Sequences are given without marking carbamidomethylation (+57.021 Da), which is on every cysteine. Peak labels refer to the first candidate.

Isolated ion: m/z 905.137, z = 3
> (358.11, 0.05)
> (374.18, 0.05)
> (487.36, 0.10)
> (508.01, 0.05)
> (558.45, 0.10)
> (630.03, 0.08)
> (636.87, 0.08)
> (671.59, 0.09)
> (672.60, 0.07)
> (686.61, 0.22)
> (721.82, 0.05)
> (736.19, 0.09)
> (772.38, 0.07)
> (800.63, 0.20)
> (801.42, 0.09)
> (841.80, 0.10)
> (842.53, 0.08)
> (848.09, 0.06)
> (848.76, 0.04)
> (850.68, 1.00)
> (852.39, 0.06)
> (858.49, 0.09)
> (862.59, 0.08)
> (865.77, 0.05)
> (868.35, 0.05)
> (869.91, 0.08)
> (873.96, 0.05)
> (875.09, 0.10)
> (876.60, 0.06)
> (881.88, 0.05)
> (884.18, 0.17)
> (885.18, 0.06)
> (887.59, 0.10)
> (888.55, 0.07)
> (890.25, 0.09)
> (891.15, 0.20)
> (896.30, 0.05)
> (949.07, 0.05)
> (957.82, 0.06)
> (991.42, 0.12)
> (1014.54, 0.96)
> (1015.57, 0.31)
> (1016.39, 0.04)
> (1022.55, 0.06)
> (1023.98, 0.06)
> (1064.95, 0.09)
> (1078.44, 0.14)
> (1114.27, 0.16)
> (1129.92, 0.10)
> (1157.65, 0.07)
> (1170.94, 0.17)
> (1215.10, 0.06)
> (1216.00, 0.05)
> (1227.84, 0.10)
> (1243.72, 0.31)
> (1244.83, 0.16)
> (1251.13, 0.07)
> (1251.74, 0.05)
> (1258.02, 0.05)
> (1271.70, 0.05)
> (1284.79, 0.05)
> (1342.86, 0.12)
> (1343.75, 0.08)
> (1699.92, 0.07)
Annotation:
ion	m/z
y3	374.18
y4	487.36
y5	558.45
y6	671.59
y7	800.63
y10	1129.92
y11	1243.72
y12	1342.86
y23 2+	1258.02
b8	858.49
b12 2+	630.03
b13 2+	686.61
b14 2+	736.19
b18 2+	957.82
b20 2+	1078.44
b21 2+	1114.27
b22 2+	1170.94
b23 2+	1227.84
y16-H2O 2+	891.15
a9	887.59
y15 2+ or b16 2+	850.68
y9 or b10	1014.54
y11 isotope	1244.83
y12 isotope	1343.75
Leading candidate: AQAACREAGVPFIVNDDVELALNLK (secure)
Chemical formula: C118H193N33O38S
Monoisotopic mass: 2712.3905 Da
Matched intensity: 62%
Protein's organism: Bacillus subtilis
Order taken from the database: A1-Q2, A3-A8, G9-F12, D16-V18, L24-K25

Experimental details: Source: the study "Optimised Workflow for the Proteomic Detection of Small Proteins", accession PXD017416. The sample was obtained from Bacillus subtilis subsp. subtilis str. 168. Experimental condition: strain: 168 trp+; material: cells; extract: Lys-C digest; method: LTQ Orbitrap Elite, CID. Fragmentation method: CID. Fragment masses are of low resolution, good to about 0.5 m/z.